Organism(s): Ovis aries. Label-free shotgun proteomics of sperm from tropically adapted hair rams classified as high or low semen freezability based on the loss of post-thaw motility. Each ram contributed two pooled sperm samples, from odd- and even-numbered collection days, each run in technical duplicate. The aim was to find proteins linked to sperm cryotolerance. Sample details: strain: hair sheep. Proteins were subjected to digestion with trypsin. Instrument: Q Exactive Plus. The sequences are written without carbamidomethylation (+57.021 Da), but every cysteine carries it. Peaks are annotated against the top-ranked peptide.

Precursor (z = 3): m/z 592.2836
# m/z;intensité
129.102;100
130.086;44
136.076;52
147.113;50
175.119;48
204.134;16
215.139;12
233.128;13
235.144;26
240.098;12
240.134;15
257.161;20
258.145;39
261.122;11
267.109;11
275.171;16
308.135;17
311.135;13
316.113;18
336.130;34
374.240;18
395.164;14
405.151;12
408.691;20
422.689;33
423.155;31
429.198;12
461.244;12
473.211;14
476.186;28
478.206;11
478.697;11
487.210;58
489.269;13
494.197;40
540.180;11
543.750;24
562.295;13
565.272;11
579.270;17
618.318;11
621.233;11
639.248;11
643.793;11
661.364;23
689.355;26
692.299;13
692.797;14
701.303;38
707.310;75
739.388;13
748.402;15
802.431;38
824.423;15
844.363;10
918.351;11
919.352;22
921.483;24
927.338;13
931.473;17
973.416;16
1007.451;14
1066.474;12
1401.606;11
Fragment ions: 129.10 y_1-H2O | 130.09 y_1-NH3 | 147.11 y_1 | 257.16 y_2-H2O | 258.15 y_2-NH3 | 267.11 int. HE | 275.17 y_2 | 308.14 a_3 | 316.11 int. AED | 336.13 b_3 | 374.24 y_3 | 395.16 a_4 | 405.15 b_4-H2O | 422.69 b_8++ | 423.16 b_4 | 429.20 int. LAED | 476.19 b_5-H2O | 478.21 b_9-H2O++ | 478.70 b_9-NH3++ | 487.21 b_9++ | 489.27 y_4 | 494.20 b_5 | 543.75 b_10++ | 579.27 b_11++ | 618.32 y_5 | 643.79 b_12++ | 689.36 y_6 | 692.30 b_13-H2O++ | 692.80 b_13-NH3++ | 701.30 b_13++ | 707.31 b_7 | 802.43 y_7 | 844.36 b_8 | 931.47 y_8 | 973.42 b_9 | 1401.61 b_13
Candidate sequences: {"(pyro)-QSHSAVNHELAEDVQK": "secure"}
Chemical formula: C74H115N23O28
Calculated mass: 1773.8282 Da
Precursor error: +0.4 ppm
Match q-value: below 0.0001
Observed mass: 1773.829 Da